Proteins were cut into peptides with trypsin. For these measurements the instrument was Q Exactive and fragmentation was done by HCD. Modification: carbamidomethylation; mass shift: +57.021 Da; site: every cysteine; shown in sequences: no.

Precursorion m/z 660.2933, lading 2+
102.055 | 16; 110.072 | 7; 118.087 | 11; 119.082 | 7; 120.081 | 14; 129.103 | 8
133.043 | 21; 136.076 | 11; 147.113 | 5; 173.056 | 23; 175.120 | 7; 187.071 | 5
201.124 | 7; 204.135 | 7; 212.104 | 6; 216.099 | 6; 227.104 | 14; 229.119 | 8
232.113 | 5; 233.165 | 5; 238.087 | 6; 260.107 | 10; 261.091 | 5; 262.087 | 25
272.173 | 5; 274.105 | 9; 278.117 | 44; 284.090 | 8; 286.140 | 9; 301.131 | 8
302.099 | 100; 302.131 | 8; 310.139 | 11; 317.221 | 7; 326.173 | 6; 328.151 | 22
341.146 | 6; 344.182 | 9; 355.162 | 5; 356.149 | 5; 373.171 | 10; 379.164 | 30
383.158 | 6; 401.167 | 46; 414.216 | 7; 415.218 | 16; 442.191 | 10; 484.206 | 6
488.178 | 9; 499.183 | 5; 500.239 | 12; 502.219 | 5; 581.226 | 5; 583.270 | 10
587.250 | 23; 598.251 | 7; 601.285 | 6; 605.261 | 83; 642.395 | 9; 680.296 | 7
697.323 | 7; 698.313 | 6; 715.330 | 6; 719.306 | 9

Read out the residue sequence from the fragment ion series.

Precursor record: m/z 660.2933 | charge 2+ | neutral mass 1318.572 Da.

From a start of water plus a proton (19.018), the y ions read from the C-terminal end:
y1 118.087: +99.069 = V
y2 278.117: +160.030 = C(+57.02)
y3 379.164: +101.047 = T
y5 605.261: +226.097 = a gap that may be E + P (this step gives no order)
y6 719.306: +114.045 = N
Gap between the last y ion and the whole peptide (MH+): 600.27 = an unread stretch

b series (read from the N-terminus; start 1.007, a proton):
b2 173.056: +172.049 = a gap that may be D + G (this step gives no order)
b3 302.099: +129.043 = E
b4 401.167: +99.068 = V
b5 500.239: +99.072 = V
b6 601.285: +101.046 = T
b7 715.330: +114.045 = N

So far the sequence reads [172.049]EVVTN[226.097]TCV, with masses in place of the unread parts.

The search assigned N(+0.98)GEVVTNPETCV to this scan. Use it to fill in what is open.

- N(+0.98)G: calculated 172.048, observed 172.049
- PE: calculated 226.095, observed 226.097
Whole peptide: calculated 1318.571 Da, measured 1318.572.

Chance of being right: 0.98
Ions assigned:
y1	118.087
y2	278.117
y3	379.164
y5	605.261
y6	719.306
b2	173.056
b3	302.099
b4	401.167
b5	500.239
b6	601.285
b7	715.330
y2-H2O	260.107
y5-H2O	587.250
b3-H2O	284.090
b4-H2O	383.158
b6-H2O	583.270
b7-H2O	697.323
a3	274.105
a4	373.171
GE internal	187.071
VT internal	201.124
NP internal	212.104
TN internal	216.099
PE internal	227.104
EV internal	229.119
TC internal	262.087
GEV internal	286.140
PET-H2O internal	310.139
PET internal	328.151
NPE internal	341.146
TNPE internal	442.191
immonium E	102.055
immonium C(cam)	133.043